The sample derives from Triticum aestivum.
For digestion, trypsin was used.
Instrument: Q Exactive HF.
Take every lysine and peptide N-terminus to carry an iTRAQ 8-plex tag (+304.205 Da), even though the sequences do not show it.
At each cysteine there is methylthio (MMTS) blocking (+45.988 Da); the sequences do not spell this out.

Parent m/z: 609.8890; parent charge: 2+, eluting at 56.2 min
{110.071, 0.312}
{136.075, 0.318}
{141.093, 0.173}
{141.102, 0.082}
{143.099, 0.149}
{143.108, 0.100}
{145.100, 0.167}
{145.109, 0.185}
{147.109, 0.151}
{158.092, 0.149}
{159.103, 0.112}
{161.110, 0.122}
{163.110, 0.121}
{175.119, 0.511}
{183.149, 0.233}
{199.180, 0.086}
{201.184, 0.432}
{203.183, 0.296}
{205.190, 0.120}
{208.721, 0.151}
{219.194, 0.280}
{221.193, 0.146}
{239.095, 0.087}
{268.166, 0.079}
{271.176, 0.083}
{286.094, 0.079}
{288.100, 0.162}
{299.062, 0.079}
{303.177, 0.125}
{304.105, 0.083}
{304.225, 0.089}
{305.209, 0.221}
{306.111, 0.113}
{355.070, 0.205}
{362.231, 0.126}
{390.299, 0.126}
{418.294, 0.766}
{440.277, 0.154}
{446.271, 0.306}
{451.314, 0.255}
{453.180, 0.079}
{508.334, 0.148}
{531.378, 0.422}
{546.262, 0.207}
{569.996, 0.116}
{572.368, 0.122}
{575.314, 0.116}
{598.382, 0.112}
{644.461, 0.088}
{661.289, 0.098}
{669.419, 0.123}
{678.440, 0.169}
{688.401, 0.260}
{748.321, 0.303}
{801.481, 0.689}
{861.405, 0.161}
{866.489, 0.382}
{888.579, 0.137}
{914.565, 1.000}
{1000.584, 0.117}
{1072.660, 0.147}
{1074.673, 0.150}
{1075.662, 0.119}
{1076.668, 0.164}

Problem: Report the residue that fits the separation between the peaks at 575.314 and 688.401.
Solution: That is a gap of 113.087, so it matches leucine or isoleucine (L/I) (residue mass 113.084).

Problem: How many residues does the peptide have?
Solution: 8 residues.

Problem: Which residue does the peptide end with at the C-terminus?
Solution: It is arginine (R).

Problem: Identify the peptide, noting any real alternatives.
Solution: ILLESAIR
Match confidence: 0.99

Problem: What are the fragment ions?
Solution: y1-NH3+ 158.09, y1+ 175.12, y2-NH3+ 271.18, a1+ 390.30, b1+ 418.29, y4+ 446.27, b2+ 531.38, y5+ 575.31, b3+ 644.46, y6+ 688.40, y7+ 801.48

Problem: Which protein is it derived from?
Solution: Aconitate hydratase (LOC123105863, A0A3B6KT79), residues 141 to 148 (other genes whose proteins hold it: 4).

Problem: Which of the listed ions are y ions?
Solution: y1, y4, y5, y6 and y7.